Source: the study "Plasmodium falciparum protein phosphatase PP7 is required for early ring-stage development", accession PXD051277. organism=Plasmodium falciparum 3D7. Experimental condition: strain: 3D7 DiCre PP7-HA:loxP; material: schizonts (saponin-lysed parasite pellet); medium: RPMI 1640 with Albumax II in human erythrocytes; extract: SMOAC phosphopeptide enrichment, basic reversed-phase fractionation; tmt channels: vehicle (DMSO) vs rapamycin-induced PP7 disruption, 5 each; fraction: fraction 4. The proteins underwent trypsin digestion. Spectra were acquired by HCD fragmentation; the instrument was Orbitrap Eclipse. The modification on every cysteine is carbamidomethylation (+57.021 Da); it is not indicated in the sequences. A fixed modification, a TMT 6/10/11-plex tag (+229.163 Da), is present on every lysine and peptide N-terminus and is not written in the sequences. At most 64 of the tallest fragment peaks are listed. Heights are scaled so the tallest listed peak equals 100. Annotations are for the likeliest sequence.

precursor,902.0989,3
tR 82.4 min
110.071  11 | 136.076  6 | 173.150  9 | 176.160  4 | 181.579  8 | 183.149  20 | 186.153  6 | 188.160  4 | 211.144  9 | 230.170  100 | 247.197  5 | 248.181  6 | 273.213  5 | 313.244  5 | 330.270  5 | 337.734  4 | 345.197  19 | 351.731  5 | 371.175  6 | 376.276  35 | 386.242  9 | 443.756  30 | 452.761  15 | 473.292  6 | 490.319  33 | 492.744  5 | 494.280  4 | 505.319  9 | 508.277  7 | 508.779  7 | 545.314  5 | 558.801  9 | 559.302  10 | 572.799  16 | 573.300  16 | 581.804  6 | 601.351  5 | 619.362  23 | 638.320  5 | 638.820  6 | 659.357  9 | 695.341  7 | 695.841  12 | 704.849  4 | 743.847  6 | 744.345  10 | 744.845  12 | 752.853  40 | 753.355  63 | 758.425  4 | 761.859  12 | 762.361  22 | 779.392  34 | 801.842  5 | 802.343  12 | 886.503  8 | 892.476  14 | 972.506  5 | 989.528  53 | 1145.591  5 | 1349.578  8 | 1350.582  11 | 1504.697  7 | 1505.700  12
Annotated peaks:
376.276: y(1)
490.319: y(2)
619.362: y(3)
779.392: y(4)
892.476: y(5)
989.528: y(6)
345.197: b(1)
351.731: b(2)^2
492.744: b(4)^2
801.842: b(9)^2
473.292: y(2)-17
601.351: y(3)-18
762.361: y(4)-17
972.506: y(6)-17
386.242: b(3)-98^2
886.503: b(4)-98
443.756: b(4)-98^2
508.277: b(5)-98^2
572.799: b(6)-98^2
638.320: b(7)-98^2
695.341: b(8)-98^2
1504.697: b(9)-98
752.853: b(9)-98^2
183.149: IP-28 internal
211.144: IP internal
371.175: PLC internal
230.170: whole tag
508.779: b(5)-98^2 13C
573.300: b(6)-98^2 13C
638.820: b(7)-98^2 13C
695.841: b(8)-98^2 13C
753.355: b(9)-98^2 13C
1505.700: b(9)-98 13C
Putative peptide: DKS[+79.9663]DEEMNDIPLCENK
ID confidence: confident
PTMs: phosphorylation on S3 | Elemental formula: C101[13C]12H186N24[15N]3O42PS2 | Monoisotopic mass: 2703.2741 Da | Precursor mass error: +0.3 ppm | Bond coverage: 10 of 15 | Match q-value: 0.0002 | Observed mass: 2703.275 Da | Residues the ladder does not order: S3-D4, E5-D9